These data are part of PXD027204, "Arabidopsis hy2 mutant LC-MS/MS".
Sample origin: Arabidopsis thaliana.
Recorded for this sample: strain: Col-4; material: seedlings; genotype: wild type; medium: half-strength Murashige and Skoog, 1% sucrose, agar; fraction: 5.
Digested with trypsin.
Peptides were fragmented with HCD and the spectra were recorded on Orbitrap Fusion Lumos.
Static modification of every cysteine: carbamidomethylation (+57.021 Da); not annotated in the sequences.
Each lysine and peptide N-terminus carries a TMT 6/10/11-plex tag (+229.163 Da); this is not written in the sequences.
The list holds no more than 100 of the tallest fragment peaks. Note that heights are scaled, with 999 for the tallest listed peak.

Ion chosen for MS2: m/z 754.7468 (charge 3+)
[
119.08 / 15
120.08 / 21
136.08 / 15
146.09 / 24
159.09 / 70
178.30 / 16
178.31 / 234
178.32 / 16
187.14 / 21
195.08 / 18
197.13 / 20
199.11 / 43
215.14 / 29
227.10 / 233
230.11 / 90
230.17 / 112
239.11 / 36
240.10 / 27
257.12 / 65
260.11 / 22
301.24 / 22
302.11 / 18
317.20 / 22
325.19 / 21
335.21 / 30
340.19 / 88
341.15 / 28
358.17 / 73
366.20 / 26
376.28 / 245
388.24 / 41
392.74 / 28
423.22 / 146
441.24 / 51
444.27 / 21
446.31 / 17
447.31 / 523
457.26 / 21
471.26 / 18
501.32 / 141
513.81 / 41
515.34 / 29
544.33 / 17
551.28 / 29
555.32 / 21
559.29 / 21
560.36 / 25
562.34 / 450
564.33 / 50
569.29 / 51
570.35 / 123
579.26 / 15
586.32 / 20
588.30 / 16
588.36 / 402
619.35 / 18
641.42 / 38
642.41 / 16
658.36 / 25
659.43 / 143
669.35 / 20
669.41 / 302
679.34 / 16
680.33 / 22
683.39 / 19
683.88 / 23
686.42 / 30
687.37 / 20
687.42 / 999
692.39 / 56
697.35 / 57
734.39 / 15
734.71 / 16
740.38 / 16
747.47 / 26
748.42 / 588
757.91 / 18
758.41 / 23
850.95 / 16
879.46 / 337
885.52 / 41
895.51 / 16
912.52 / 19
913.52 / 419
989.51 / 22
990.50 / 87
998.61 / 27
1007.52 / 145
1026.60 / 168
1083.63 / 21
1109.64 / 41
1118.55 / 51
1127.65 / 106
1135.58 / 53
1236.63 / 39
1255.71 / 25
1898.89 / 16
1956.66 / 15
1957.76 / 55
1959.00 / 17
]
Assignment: SALSVPELTQQMWDAK [high]
Mods: only the fixed ones | Chemical formula: C95[13C]8H166N22[15N]2O30S | Monoisotopic mass: 2261.2131 Da | Error: +2.4 ppm | Explained intensity: 81% | Backbone bonds with an ion: 14 of 15 | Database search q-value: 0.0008 | Residues the ladder does not order: P6-E7
Fragment annotation:
159.09 imm(W)
187.14 internal LT-CO
197.13 internal VP
199.11 internal PE-CO
215.14 internal LT
227.10 internal PE
230.11 internal TQ
230.17 tag ion
257.12 internal QQ
260.11 internal QM
302.11 internal WD
317.20 b1
340.19 internal PEL
358.17 internal TQQ
366.20 y4-NH3++
376.28 y1
388.24 b2
441.24 internal PELT
447.31 y2
471.26 internal LTQQ
501.32 b3
544.33 y3-H2O
559.29 y7-H2O++
560.36 a4
562.34 y3
569.29 internal PELTQ
570.35 b4-H2O
588.36 b4
659.43 a5
669.41 b5-H2O
687.42 b5
697.35 internal PELTQQ
748.42 y4
879.46 y5
885.52 a7
895.51 b7-H2O
913.52 b7
989.51 y6-H2O
990.50 y6-NH3
998.61 a8
1007.52 y6
1026.60 b8
1109.64 b9-H2O
1118.55 y7-NH3
1127.65 b9
1135.58 y7
1236.63 y8
1255.71 b10